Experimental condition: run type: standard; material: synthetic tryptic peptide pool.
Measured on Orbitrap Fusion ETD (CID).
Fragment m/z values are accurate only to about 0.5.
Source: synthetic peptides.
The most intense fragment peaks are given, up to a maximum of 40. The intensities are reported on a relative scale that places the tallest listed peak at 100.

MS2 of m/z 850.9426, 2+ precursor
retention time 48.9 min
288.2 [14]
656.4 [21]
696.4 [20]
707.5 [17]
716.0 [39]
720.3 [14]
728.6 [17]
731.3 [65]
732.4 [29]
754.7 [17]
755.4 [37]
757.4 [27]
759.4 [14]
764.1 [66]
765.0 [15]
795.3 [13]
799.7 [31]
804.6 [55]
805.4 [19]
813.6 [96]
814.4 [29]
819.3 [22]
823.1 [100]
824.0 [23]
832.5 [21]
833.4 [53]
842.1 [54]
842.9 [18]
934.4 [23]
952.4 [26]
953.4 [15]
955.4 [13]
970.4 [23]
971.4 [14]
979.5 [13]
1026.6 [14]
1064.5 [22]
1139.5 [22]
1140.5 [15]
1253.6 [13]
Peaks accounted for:
* 731.3 = y7
* 832.5 = y8
* 979.5 = y9
* 1139.5 = y10
* 970.4 = b8
* 728.6 = b12 2+
* 764.1 = b13 2+
* 813.6 = b14 2+
* 952.4 = b8-H2O
* 842.1 = parent-H2O 2+
* 732.4 = y7 13C
* 953.4 = b8-H2O 13C
* 971.4 = b8 13C
* 1140.5 = y10 13C
Proposed sequence: TVITFC[Carbamidomethyl]FTPKLM[Oxidation]AVG
Confidence: 0.99
Mass error: +1.7 ppm
Backbone bonds with an ion: 7 of 14
Cleavage: one end was not made by the enzyme
Stretches of unproven order: T1-F5, P9-M12